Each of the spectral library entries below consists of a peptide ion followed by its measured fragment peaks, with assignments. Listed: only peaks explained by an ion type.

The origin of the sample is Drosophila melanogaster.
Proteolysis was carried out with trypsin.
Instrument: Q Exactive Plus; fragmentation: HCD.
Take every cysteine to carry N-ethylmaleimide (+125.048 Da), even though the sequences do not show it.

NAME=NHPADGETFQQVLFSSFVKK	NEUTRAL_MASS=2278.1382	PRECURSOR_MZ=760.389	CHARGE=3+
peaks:
1. 185.165,73 = int VL-CO
2. 200.140,12 = int QV-CO
3. 213.160,28 = int VL
4. 228.135,10 = int QV
5. 235.083,51 = b2-NH3
6. 252.109,100 = b2
7. 257.124,13 = int QQ
8. 275.208,16 = y2
9. 276.135,13 = int FQ
10. 402.668,8 = b8-H2O²⁺
11. 470.189,11 = int PADGE
12. 476.202,17 = b9-H2O²⁺
13. 540.231,9 = b10-H2O²⁺
14. 549.237,17 = b10²⁺
15. 604.756,9 = b11-NH3²⁺
16. 608.378,10 = y5
17. 613.266,28 = b11²⁺
18. 662.799,17 = b12²⁺
19. 695.410,32 = y6
20. 721.292,23 = b7
21. 754.378,20 = precursor-H2O³⁺
22. 804.328,23 = b8-H2O
23. 822.338,46 = b8
24. 842.478,71 = y7
25. 955.562,80 = y8
26. 969.405,28 = b9
27. 1006.017,11 = y18-NH3²⁺
28. 1014.527,92 = y18²⁺
29. 1054.631,41 = y9
30. 1097.466,26 = b10
31. 1165.666,9 = y10-NH3
32. 1182.689,27 = y10
33. 1225.520,13 = b11
34. 1310.746,9 = y11
END
How sure: confident

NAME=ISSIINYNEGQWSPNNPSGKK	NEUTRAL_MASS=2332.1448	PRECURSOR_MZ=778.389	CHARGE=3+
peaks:
1. 173.129,57 = a2
2. 183.113,14 = b2-H2O
3. 201.123,32 = b2
4. 228.134,10 = int IN
5. 270.145,66 = b3-H2O
6. 278.113,12 = int NY
7. 288.156,22 = b3
8. 373.245,13 = a4
9. 383.229,21 = b4-H2O
10. 401.240,22 = b4
11. 421.230,9 = y8²⁺
12. 516.314,33 = y5
13. 771.867,19 = y14²⁺
14. 841.453,56 = y8
15. 853.399,37 = y15²⁺
16. 901.909,11 = y16-NH3²⁺
17. 910.421,81 = y16²⁺
18. 928.484,54 = y9
19. 958.451,12 = y17-NH3²⁺
20. 966.963,100 = y17²⁺
21. 1023.506,23 = y18²⁺
22. 1067.020,62 = y19²⁺
23. 1102.027,11 = y20-NH3²⁺
24. 1110.537,67 = y20²⁺
25. 1114.567,37 = y10
26. 1299.646,17 = y12
27. 1428.694,9 = y13
28. 1542.725,11 = y14
END
How sure: confident

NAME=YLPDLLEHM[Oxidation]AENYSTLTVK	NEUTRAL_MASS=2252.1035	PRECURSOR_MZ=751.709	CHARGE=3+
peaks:
1. 173.129,17 = int TV-CO
2. 185.092,5 = int PD-CO
3. 201.124,7 = int TV
4. 213.087,17 = int PD
5. 246.181,5 = y2
6. 249.160,100 = a2
7. 277.155,22 = b2
8. 326.171,15 = int LPD
9. 347.229,11 = y3
10. 561.361,5 = y5
11. 568.300,9 = int PDLLE
12. 648.393,16 = y6
13. 659.660,50 = y17³⁺
14. 705.348,16 = y12²⁺
15. 811.458,10 = y7
16. 826.408,6 = y14²⁺
17. 850.944,5 = y15-CH4SO²⁺
18. 882.945,14 = y15²⁺
19. 908.465,6 = y8-NH3
20. 925.504,13 = y8
21. 940.460,16 = y16²⁺
22. 956.987,39 = y17-CH4SO²⁺
23. 979.983,6 = y17-H2O²⁺
24. 988.985,86 = y17²⁺
25. 1054.548,7 = y9
26. 1125.579,13 = y10
27. 1208.612,5 = y11-CH4SO
28. 1272.619,8 = y11
29. 1409.675,7 = y12
END
How sure: confident